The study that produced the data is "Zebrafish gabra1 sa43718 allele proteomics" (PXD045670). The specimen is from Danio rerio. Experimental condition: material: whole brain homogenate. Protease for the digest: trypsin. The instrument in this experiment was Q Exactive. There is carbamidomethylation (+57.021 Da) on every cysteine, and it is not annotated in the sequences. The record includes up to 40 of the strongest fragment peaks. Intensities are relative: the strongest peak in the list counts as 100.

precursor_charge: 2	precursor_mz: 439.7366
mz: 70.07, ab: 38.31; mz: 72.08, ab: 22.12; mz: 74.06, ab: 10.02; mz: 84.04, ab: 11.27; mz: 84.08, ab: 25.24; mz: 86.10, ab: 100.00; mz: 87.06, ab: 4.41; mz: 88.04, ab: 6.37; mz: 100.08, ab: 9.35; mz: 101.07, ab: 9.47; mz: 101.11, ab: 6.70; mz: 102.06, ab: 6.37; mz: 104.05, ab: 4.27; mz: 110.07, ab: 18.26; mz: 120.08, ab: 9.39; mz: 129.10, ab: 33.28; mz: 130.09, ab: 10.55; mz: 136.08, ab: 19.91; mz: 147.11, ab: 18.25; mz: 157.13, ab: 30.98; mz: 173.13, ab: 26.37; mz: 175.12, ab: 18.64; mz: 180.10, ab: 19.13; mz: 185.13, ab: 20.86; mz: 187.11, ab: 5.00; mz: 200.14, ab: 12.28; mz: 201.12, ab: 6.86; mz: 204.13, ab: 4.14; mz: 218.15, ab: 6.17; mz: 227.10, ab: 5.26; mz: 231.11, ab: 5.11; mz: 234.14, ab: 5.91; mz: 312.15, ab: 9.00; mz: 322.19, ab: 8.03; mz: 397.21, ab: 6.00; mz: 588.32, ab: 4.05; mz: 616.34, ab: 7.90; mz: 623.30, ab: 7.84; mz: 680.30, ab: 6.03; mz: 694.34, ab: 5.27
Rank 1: ALAPEYSK
Certainty: high, 99%
Competing matches: none close
Calculated monoisotopic mass: 877.4545 Da | Explained intensity: 62% | Backbone bonds with an ion: 5 of 7 | Measured neutral mass: 877.459 Da | Order not shown by the fragments: A1-L2, P4-E5
Fragment matches: imm(P) = 70.07 | imm(E-H2O) = 84.04 | imm(K-NH3) = 84.08 | imm(L/I) = 86.10 | imm(K) = 101.11 | imm(E) = 102.06 | y1-H2O = 129.10 | y1-NH3 = 130.09 | imm(Y) = 136.08 | y1 = 147.11 | a2 = 157.13 | b2 = 185.13 | PE internal = 227.10 | y2 = 234.14 | y5++ = 312.15 | y3 = 397.21 | y5 = 623.30 | y6 = 694.34